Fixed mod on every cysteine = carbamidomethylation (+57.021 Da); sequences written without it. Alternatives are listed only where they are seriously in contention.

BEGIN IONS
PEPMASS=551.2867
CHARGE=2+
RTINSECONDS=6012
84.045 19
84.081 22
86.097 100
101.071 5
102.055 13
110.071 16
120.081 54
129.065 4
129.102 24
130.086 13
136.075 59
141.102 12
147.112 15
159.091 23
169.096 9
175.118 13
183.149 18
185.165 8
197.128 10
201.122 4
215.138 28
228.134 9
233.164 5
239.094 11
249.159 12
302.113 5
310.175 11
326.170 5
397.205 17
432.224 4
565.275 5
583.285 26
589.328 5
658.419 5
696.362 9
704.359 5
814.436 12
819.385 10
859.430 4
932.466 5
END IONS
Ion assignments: 147.112 [y1+], 310.175 [y2+], 397.205 [y3+], 583.285 [y4+], 696.362 [y5+], 859.430 [y6+], 129.102 [y1-H2O+], 130.086 [y1-NH3+], 565.275 [y4-H2O+], 102.055 [a1+], 215.138 [a2+], 84.045 [Imm-E-H2O], 84.081 [Imm-K-NH3], 86.097 [Imm-L/I], 136.075 [Imm-Y], 159.091 [Imm-W]
Leading candidate: ELYIWSYK
Assignment confidence: 99%
Modified residues: none | Molecular formula: C55H76N10O14 | Calculated mass: 1100.5542 Da | Bond coverage: 6 of 7

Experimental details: Taxon: Mytilus edulis. Proteins were proteolysed with trypsin. Instrument = Q Exactive.